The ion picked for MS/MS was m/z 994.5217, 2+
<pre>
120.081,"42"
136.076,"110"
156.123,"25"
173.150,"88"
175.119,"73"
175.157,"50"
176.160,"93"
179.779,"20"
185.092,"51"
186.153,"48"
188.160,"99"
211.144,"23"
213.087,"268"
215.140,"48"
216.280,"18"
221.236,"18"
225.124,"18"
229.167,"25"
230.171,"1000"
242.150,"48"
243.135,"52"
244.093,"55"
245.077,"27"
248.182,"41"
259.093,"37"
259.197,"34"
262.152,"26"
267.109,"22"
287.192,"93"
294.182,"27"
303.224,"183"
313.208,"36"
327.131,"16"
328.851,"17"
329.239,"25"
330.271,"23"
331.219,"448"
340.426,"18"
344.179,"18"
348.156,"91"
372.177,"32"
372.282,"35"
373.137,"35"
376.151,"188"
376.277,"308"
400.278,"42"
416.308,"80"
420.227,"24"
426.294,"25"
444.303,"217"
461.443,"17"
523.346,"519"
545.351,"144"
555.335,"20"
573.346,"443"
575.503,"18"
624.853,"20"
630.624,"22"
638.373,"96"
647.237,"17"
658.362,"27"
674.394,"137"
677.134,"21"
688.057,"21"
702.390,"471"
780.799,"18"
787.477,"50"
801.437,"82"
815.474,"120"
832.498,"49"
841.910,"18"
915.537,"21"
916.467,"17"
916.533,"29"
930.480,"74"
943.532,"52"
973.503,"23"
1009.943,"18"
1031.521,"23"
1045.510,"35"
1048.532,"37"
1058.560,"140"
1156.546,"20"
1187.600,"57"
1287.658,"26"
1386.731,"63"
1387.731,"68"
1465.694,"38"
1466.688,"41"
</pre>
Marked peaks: y1 +K[TMT6plex] (376.277); y2 +F (523.346); y3 +D (638.373); y4 +Y (801.437); y5 +E (930.480); y6 +D (1045.510); b1 +[TMT6plex]-T (331.219); b2 +L (444.303); b3 +E (573.346); b4 +E (702.390); b5 +L (815.474); b6 +Q (943.532); b7 +D (1058.560); b8 +E (1187.600); b10 +YD (1465.694); y7-NH3 (1156.546); b2-H2O (426.294); b3-H2O (555.335); a1 (303.224); a2 (416.308); a3 (545.351); a4 (674.394); a5 (787.477); a6 (915.537); internal-LE-CO (215.140); internal-LE-H2O (225.124); internal-LQ (242.150); internal-LE (243.135); internal-QD (244.093); internal-DE (245.077); internal-EE (259.093); internal-LEE (372.177); internal-QDE (373.137); imm. F (120.081); imm. Y (136.076); intact tag (230.171); b10 isotope (1466.688)
Peptide candidates:
1) [TMT6plex]-TLEELQDEYDFK[TMT6plex]	confident, 99%
Modified residues: a TMT 6/10/11-plex tag on the N-terminus and a TMT 6/10/11-plex tag on K12 | Explained intensity: 71% | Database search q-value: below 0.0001 | Taxon: Mus musculus | Observed mass: 1987.029 Da | Residues the ladder does not order: none

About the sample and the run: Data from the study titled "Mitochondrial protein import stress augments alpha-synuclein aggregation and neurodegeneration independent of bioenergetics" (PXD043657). Biological source: Mus musculus. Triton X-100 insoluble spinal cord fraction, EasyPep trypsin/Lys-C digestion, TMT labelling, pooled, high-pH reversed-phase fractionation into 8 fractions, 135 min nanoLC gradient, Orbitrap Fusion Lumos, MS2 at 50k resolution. Recorded for this sample: material: spinal cord, Triton X-100 insoluble fraction; extract: 0.5% Triton X-100 insoluble fraction. The digest was prepared with trypsin. Recorded on Orbitrap Fusion Lumos.